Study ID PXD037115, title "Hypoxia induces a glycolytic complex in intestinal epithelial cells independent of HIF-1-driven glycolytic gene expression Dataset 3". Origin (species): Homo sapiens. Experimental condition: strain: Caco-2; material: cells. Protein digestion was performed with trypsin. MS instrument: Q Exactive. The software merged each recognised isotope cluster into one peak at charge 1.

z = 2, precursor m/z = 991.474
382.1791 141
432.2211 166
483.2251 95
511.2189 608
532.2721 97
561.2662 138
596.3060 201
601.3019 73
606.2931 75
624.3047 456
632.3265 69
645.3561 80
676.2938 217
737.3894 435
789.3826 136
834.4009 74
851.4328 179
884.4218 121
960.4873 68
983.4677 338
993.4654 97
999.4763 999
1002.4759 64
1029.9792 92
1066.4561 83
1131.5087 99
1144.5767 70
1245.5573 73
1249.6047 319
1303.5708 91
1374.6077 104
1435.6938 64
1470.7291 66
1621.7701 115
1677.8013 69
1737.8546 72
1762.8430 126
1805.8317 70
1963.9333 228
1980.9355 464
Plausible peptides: {"KISENFHC[Carbamidomethyl]DLNSDQFK": "55%", "GEKPYRC[Carbamidomethyl]TVC[Carbamidomethyl]GKHFSR": "15%"}
The fragments do not clearly separate these candidates.
Precursor neutral mass: 1980.933 Da
Ions assigned (top candidate): 624.3047 = y5 | 851.4328 = y7 | 1131.5087 = b9 | 606.2931 = y5-H2O | 834.4009 = y7-NH3